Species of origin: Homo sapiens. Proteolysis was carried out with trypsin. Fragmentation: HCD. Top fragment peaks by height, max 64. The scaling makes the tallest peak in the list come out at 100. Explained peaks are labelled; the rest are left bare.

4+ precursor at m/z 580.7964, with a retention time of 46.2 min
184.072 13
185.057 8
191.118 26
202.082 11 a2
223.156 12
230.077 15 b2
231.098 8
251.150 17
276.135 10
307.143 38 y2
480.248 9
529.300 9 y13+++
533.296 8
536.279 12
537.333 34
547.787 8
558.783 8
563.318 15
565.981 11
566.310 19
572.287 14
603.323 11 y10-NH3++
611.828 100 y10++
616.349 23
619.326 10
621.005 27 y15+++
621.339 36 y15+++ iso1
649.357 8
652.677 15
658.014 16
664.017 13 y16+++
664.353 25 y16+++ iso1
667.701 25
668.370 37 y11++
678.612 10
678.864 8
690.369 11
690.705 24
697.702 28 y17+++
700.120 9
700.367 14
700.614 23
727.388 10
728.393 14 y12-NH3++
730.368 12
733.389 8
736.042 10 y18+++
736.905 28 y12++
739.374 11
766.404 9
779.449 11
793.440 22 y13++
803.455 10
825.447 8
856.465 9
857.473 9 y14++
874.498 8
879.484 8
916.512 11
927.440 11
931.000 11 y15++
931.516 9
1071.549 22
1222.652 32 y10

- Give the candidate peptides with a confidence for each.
  NDTEFQLHIPVQRQVAHC(+57.02)K
ID confidence: very strong, 99%

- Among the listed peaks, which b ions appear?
  b2.

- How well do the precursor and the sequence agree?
  That is an error of +1.0 ppm, since the calculated m/z is 580.7958.